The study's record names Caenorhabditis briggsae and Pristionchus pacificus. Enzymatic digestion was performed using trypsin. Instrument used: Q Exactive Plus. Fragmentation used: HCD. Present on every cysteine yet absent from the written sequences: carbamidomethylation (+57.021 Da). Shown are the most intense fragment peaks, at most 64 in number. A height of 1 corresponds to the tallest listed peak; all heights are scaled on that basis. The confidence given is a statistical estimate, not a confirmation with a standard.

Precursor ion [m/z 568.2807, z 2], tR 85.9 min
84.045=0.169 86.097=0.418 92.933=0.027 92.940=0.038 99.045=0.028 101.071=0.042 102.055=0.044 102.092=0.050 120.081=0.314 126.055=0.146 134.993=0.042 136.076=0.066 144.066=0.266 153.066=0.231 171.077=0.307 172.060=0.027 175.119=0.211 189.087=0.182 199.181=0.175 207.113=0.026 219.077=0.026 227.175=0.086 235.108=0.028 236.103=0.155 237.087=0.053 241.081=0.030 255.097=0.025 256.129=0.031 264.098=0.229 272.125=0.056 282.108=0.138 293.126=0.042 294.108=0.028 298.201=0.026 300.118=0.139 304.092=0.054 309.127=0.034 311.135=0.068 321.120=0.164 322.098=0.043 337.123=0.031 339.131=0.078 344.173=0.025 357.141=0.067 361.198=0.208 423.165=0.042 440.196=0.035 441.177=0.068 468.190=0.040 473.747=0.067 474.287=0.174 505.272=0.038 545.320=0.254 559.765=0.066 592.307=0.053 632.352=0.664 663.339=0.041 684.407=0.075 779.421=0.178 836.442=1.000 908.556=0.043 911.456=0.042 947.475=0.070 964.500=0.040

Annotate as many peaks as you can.
- 84.045: imm. E-H2O
- 86.097: imm. L/I
- 101.071: imm. Q
- 102.055: imm. E
- 120.081: imm. F
- 144.066: a1
- 172.060: b1
- 175.119: y1
- 207.113: int FS-CO
- 235.108: int FS
- 272.125: a2
- 282.108: b2-H2O
- 300.118: b2
- 339.131: b3-H2O
- 344.173: y2-NH3
- 357.141: b3
- 361.198: y2
- 473.747: y8-H2O(2+)
- 474.287: y3
- 545.320: y4
- 559.765: parent-NH3(2+)
- 632.352: y5
- 779.421: y6
- 836.442: y7
- 947.475: y8-NH3
- 964.500: y8

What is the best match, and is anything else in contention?
[Acetyl]-EQGFSALWR
Conf.: 85%

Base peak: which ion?
The ion at m/z 836.442 is y7, corresponding to the last 7 residues (GFSALWR), charge 1+.

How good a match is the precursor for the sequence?
Calculated m/z: 568.2802; error: +0.9 ppm.

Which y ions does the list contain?
y1, y2, y3, y4, y5, y6, y7 and y8.

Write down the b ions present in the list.
b1, b2 and b3.